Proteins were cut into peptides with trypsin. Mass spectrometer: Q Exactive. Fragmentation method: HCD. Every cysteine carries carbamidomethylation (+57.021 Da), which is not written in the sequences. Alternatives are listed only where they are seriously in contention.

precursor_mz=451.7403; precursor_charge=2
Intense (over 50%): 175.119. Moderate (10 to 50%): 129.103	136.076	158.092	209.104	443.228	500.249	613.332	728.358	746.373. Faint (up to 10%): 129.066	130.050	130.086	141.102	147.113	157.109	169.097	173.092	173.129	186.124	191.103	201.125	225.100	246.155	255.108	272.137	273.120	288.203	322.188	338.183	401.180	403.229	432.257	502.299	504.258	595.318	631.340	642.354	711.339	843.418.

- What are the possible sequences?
  RN[Deamidated]EVLDR
Confidence in the match: secure, 99%

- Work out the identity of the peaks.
  157.109 → y1-H2O
158.092 → y1-NH3
175.119 → y1
255.108 → b2-NH3
272.137 → b2
273.120 → y2-NH3
401.180 → b3
403.229 → y3
443.228 → prec-NH3²⁺
500.249 → b4
502.299 → y4
595.318 → b5-H2O
613.332 → b5
631.340 → y5
711.339 → b6-NH3
728.358 → b6
746.373 → y6

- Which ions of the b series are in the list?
  b2, b3, b4, b5 and b6.

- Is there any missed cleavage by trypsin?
  1 missed: after R1.

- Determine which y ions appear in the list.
  y1, y3, y4, y5 and y6.